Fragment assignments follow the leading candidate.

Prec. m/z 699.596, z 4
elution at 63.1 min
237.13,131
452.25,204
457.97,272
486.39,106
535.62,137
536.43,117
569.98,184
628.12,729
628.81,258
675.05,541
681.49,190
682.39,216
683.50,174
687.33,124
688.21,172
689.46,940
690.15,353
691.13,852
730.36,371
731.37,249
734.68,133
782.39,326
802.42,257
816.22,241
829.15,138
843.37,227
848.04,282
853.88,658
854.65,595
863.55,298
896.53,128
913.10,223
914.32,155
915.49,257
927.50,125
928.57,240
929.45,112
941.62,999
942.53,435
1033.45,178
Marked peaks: 452.25 -> y4 | 843.37 -> y7 | 486.39 -> y8 2+ | 829.15 -> y14 2+ | 941.62 -> y16 2+ | 628.12 -> y16 3+ | 1033.45 -> y18 2+ | 689.46 -> y18 3+ | 816.22 -> y21 3+ | 853.88 -> y22 3+ | 237.13 -> b2 | 730.36 -> b6 | 457.97 -> b8 2+ | 734.68 -> b13 2+ | 863.55 -> b15 2+ | 913.10 -> b16 2+ | 782.39 -> b20 3+ | 896.53 -> b8-H2O
Candidate: VHIKDHPSPQEQAEEVKEFDAAYK
Estimated probability: 90%
Close rivals: nothing close
Molecular formula: C124H187N33O41
Calculated monoisotopic mass: 2794.3562 Da
Protein's organism: Magallana gigas
Precursor neutral mass: 2794.355 Da
Stretches of unproven order: V1-H2, K4-H6, P7-S8, P9-Q10, E11-A13, E18-D20, A21-K24

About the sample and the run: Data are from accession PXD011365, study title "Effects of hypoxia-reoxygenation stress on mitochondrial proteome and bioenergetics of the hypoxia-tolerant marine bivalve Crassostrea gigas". Taxonomy: Magallana gigas. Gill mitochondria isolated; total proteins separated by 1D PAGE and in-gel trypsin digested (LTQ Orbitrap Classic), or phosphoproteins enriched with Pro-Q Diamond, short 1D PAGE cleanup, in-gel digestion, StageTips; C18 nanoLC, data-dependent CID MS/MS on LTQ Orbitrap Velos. Experimental condition: material: gill mitochondria; extract: phosphoprotein-enriched mitochondrial proteins. Proteolysis was carried out with trypsin. The method of fragmentation was CID. Fragments were measured at unit resolution, so match them within 0.5 m/z.